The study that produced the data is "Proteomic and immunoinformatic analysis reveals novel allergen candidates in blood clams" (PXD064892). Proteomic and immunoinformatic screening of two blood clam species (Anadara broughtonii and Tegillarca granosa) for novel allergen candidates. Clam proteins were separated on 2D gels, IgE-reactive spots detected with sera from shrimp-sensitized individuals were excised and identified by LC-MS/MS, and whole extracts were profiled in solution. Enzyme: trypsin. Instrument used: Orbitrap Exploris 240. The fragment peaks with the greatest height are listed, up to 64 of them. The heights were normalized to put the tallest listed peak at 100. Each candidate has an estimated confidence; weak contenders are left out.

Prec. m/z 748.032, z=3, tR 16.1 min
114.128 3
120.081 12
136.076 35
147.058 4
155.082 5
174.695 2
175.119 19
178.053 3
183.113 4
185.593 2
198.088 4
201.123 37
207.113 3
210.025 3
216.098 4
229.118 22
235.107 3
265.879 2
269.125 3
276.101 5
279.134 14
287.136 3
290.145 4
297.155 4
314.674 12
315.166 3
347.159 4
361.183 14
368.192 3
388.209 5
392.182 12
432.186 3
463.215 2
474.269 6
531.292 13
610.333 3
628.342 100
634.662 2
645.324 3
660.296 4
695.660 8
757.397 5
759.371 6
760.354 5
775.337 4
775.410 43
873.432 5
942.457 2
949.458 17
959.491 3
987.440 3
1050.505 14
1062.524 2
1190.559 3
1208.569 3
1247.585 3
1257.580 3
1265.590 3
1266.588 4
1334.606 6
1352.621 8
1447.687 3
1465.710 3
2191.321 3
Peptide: DLYANTVLSGGSTM[Carbamidomethyl]FPGIADR (leaning)
Marked peaks:
m/z 120.081: imm(F)
m/z 136.076: imm(Y)
m/z 155.082: int. PG
m/z 175.119: y1
m/z 198.088: int. NT-H2O
m/z 201.123: a2
m/z 207.113: int. YA-CO
m/z 216.098: int. NT
m/z 229.118: b2
m/z 235.107: int. YA
m/z 269.125: int. ANT-H2O
m/z 287.136: int. ANT
m/z 290.145: y2
m/z 297.155: int. NTV-H2O
m/z 314.674: y6^2+
m/z 315.166: int. NTV
m/z 361.183: y3
m/z 388.209: y7^2+
m/z 392.182: b3
m/z 463.215: b4
m/z 474.269: y4
m/z 531.292: y5
m/z 610.333: y6-H2O
m/z 628.342: y6
m/z 660.296: b6-H2O
m/z 757.397: y7-H2O
m/z 759.371: b7-H2O
m/z 760.354: b7-NH3
m/z 775.410: y7
m/z 873.432: b8-NH3
m/z 959.491: b9-H2O
m/z 1190.559: y11-H2O
m/z 1208.569: y11
m/z 1247.585: y12-H2O
m/z 1265.590: y12
m/z 1266.588: y12 13C
m/z 1334.606: y13-H2O
m/z 1352.621: y13
m/z 1447.687: y14-H2O
m/z 1465.710: y14